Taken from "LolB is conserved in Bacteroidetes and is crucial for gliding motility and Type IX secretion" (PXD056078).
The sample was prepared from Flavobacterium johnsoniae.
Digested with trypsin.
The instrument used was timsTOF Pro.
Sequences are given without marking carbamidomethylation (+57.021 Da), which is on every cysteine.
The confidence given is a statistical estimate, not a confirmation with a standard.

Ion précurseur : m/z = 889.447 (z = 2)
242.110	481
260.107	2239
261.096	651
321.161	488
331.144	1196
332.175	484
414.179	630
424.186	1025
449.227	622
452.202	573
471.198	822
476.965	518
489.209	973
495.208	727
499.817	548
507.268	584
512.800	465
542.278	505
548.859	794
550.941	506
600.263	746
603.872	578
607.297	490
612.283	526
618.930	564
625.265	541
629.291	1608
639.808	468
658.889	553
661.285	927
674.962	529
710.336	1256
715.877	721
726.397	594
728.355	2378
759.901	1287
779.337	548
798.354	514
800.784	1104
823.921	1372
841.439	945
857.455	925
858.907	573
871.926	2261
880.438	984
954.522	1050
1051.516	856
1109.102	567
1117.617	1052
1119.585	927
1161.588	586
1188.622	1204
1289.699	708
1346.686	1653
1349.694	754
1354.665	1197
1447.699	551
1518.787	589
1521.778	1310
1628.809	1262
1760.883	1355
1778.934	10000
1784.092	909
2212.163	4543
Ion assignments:
m/z 629.291: y5
m/z 728.355: y6
m/z 841.439: y7
m/z 954.522: y8
m/z 1188.622: y10
m/z 1289.699: y11
m/z 1346.686: y12
m/z 1518.787: y14
m/z 759.901: y14++
m/z 823.921: y15++
m/z 260.107: b2
m/z 331.144: b3
m/z 489.209: b5
m/z 661.285: b7
m/z 710.336: y6-H2O
m/z 1628.809: y15-H2O
m/z 414.179: b4-H2O
m/z 471.198: b5-H2O
m/z 880.438: p-H2O++
Peptide call: MQATGTAYIIVHESEK (99%)
Monoisotopic mass: 1776.8716 Da | Intensity explained: 34% | Bond coverage: 11 of 15 | Organism: Flavobacterium johnsoniae | Precursor neutral mass: 1776.879 Da